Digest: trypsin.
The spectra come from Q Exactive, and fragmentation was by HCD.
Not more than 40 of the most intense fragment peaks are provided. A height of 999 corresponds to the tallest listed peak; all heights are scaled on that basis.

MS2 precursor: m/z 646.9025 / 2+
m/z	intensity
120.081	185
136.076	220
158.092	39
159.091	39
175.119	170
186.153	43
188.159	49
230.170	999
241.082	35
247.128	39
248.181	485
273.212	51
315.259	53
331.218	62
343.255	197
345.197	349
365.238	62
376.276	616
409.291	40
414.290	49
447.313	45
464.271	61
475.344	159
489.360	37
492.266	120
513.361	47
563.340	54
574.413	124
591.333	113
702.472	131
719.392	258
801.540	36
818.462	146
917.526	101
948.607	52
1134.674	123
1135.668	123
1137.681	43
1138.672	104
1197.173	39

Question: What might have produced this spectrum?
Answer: (+229.16)-DFVQVVK(+229.16) (99%)

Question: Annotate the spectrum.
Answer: 230.17: intact tag; 376.28: y1; 345.20: b1; 719.39: b4; 120.08: imm(F); 475.34: y2; 818.46: b5; 702.47: y4; 574.41: y3; 492.27: b2; 591.33: b3; 917.53: b6; 464.27: a2; 563.34: a3; 948.61: y6; 801.54: y5

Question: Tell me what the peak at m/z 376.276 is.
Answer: What appears at m/z 376.276 is y1, namely the last residue (K), charge 1+.

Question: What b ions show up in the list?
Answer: b1, b2, b3, b4, b5 and b6.